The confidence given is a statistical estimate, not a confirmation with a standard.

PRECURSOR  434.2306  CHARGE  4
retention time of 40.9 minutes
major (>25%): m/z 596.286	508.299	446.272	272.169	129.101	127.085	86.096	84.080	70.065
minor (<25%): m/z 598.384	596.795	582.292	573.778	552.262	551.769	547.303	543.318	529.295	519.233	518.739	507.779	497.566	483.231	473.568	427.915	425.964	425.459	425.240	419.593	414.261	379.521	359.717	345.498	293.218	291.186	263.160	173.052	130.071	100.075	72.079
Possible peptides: no confident match
Measured neutral mass: 1732.893 Da

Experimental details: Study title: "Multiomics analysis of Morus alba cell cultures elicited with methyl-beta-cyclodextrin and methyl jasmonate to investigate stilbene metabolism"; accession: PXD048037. Species sampled: Morus alba. Lyophilized cells washed, phenol protein extraction, methanol/ammonium acetate precipitation, trypsin digestion, C18 cleanup; Agilent 1290 UHPLC with AdvanceBio Peptide mapping column, 3-40% ACN gradient, 6550 iFunnel Q-TOF, Auto MS/MS top 20, label-free. Recorded for this sample: material: suspension culture cells; extract: total protein, phenol extraction, tryptic digest. The proteins had been digested by trypsin. Data were collected with CID fragmentation on 6550 iFunnel Q-TOF LC/MS.